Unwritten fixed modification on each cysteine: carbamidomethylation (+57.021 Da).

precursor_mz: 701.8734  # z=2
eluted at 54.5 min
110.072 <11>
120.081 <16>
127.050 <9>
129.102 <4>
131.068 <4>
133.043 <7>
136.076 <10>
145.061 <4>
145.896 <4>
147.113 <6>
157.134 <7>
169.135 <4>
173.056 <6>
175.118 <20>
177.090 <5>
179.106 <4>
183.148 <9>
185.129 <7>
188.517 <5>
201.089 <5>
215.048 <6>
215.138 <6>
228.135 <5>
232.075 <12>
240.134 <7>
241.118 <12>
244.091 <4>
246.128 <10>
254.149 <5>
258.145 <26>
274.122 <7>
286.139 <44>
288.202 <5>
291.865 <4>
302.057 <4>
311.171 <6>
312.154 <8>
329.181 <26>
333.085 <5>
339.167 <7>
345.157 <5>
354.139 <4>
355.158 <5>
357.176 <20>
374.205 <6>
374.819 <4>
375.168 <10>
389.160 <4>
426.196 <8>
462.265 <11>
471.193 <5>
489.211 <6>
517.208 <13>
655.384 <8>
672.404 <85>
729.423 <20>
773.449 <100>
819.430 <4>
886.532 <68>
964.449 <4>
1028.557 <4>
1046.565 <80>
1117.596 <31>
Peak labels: 773.449 -> y7 | 672.404 -> y6 | 1046.565 -> y9 | 886.532 -> y8 | 286.139 -> b3 | 1117.596 -> y10 | 329.181 -> a4 | 258.145 -> a3 | 357.176 -> b4 | 175.118 -> y1 | 517.208 -> b5 | 232.075 -> AC internal | 462.265 -> y4 | 375.168 -> CIT internal | 246.128 -> CI-CO internal | 185.129 -> LA internal | 274.122 -> CI internal | 339.167 -> b4-H2O | 157.134 -> LA-CO internal | 133.043 -> imm(C(cam)) | 173.056 -> b2 | 489.211 -> a5 | 215.138 -> IT internal | 345.157 -> LAC internal | 288.202 -> y2 | 1028.557 -> y9-H2O | 145.061 -> a2
Putative IDs: {"N(+0.98)GLACITPISSLR": "98%"}
Modifications: deamidation on N1 | Elemental formula: C59H103N17O20S | Theoretical neutral mass: 1401.7286 Da | Matched intensity: 73% | Cleavages seen: 9 of 12 | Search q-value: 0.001 | Observed mass: 1401.732 Da | Order taken from the database: N1-G2, P8-I9

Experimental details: Proteins were cut into peptides with trypsin. The measurements used Q Exactive as the mass spectrometer and HCD for fragmentation.